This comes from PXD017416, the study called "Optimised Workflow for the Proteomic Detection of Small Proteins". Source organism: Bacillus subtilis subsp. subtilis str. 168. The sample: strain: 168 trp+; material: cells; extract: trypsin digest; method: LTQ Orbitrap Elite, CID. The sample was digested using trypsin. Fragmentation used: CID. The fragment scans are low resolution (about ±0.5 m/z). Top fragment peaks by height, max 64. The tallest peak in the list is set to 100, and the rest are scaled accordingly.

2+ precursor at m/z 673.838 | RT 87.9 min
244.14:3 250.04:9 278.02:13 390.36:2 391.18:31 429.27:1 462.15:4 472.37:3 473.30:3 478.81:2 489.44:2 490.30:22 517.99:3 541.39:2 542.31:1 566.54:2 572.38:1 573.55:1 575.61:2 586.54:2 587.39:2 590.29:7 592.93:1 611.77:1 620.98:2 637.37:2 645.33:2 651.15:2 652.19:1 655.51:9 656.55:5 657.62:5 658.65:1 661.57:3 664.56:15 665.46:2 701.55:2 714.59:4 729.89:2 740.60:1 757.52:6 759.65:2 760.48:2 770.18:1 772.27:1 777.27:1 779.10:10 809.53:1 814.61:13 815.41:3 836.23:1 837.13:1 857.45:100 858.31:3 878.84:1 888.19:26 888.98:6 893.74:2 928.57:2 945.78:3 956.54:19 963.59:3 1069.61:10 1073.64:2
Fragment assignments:
y6 590.29
y8 760.48
y9 857.45
y10 956.54
y10^2 478.81
y11 1069.61
b2 278.02
b3 391.18
b4 490.30
b5 587.39
b7 757.52
b8 814.61
b4-18 472.37
a2 250.04
y9 iso1 858.31
Match: [Carbamidomethyl]-GYIVPGLGDAGDR
ID confidence: uncertain
Lower-ranked matches: none in contention
Observed mass: 1345.661 Da